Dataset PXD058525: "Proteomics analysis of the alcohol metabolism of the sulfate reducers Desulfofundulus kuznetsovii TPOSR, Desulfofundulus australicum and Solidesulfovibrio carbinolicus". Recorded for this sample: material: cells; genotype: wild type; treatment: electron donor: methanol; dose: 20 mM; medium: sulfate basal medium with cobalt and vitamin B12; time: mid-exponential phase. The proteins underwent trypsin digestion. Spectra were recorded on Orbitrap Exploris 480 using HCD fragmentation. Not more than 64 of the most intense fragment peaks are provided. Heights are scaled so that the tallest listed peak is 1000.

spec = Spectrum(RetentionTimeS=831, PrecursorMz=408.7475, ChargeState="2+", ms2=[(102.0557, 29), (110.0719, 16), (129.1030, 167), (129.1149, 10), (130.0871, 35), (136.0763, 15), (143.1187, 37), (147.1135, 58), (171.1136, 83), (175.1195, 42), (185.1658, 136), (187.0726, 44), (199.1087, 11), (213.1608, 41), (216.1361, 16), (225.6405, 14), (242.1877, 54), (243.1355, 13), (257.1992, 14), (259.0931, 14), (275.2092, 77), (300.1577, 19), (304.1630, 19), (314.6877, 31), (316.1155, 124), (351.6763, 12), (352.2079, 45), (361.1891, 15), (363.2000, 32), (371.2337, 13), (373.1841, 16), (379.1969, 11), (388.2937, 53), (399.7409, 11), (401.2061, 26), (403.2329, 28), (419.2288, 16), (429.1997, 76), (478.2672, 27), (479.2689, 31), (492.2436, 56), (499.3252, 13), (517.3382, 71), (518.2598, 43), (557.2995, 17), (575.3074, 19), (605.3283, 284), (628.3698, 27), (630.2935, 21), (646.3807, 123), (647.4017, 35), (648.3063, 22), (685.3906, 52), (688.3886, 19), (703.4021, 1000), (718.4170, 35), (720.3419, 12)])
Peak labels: 147.1135 -> y1 +K | 275.2092 -> y2 +K | 388.2937 -> y3 +L | 517.3382 -> y4 +E | 646.3807 -> y5 +E | 703.4021 -> y6 +G | 352.2079 -> y6²⁺ | 171.1136 -> b2 +IG | 300.1577 -> b3 +E | 429.1997 -> b4 +E | 129.1030 -> y1-H2O | 130.0871 -> y1-NH3 | 257.1992 -> y2-H2O | 499.3252 -> y4-H2O | 628.3698 -> y5-H2O | 314.6877 -> y5-H2O²⁺ | 685.3906 -> y6-H2O | 143.1187 -> a2 | 401.2061 -> a4 | 399.7409 -> prec-H2O²⁺ | 187.0726 -> GE internal | 242.1877 -> LK internal | 243.1355 -> EL internal | 259.0931 -> EE internal | 316.1155 -> GEE internal | 371.2337 -> ELK internal | 102.0557 -> imm E
Candidate: IGEELKK (very high)
Backbone bonds with an ion: 6 of 6; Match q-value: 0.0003; Peptide ends: one end was not made by the enzyme; Residues whose order the peaks leave open: none